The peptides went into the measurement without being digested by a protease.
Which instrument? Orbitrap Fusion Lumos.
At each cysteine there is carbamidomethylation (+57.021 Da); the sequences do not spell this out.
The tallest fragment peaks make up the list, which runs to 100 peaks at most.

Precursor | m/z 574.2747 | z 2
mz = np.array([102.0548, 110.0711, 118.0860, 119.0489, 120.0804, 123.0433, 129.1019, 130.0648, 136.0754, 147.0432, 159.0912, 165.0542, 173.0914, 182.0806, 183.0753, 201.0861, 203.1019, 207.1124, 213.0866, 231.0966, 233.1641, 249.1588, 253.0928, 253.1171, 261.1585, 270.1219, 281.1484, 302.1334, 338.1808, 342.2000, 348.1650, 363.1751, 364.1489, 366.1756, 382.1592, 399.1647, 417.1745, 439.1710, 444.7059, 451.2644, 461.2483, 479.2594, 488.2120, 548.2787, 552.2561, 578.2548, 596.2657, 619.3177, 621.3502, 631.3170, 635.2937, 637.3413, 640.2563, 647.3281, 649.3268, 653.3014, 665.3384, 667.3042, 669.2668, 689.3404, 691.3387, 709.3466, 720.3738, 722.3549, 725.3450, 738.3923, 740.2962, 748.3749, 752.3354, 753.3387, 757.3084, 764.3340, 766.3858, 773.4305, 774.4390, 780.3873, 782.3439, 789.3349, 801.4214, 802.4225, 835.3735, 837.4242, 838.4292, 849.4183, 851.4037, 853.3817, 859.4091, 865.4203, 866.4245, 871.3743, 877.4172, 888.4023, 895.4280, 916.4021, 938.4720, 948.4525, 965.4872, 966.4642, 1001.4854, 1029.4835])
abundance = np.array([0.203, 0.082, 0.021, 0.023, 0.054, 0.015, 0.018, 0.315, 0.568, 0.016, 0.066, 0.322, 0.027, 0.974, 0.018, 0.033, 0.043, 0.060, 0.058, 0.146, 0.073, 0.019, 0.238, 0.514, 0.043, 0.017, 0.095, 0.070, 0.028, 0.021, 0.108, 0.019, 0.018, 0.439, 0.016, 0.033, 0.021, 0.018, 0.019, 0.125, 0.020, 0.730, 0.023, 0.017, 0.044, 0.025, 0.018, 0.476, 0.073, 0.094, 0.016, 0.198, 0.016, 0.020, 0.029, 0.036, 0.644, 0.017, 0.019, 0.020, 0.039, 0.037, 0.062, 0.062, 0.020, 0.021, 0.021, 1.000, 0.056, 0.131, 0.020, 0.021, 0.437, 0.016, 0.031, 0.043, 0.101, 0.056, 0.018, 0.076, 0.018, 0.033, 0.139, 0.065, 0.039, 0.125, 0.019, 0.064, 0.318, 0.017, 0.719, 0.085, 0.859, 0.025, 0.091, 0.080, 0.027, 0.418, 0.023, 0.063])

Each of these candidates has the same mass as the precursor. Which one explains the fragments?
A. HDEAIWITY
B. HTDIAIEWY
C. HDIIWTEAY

C, HDIIWTEAY.

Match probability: 0.99
Peak identities:
  102.0548 Imm-E
  110.0711 Imm-H
  136.0754 Imm-Y
  159.0912 Imm-W
  173.0914 EA-CO internal
  182.0806 y1
  183.0753 EA-H2O internal
  201.0861 EA internal
  203.1019 TE-CO internal
  213.0866 TE-H2O internal
  231.0966 TE internal
  253.0928 b2
  253.1171 y2
  302.1334 TEA internal
  338.1808 a3
  342.2000 DII internal
  348.1650 b3-H2O
  364.1489 y3-H2O
  366.1756 b3
  382.1592 y3
  399.1647 WTE-H2O internal
  417.1745 WTE internal
  451.2644 a4
  461.2483 b4-H2O
  479.2594 b4
  488.2120 WTEA internal
  637.3413 a5
  647.3281 b5-H2O
  665.3384 b5
  738.3923 a6
  748.3749 b6-H2O
  766.3858 b6
  877.4172 b7-H2O
  895.4280 b7
  938.4720 a8
  948.4525 b8-H2O
  966.4642 b8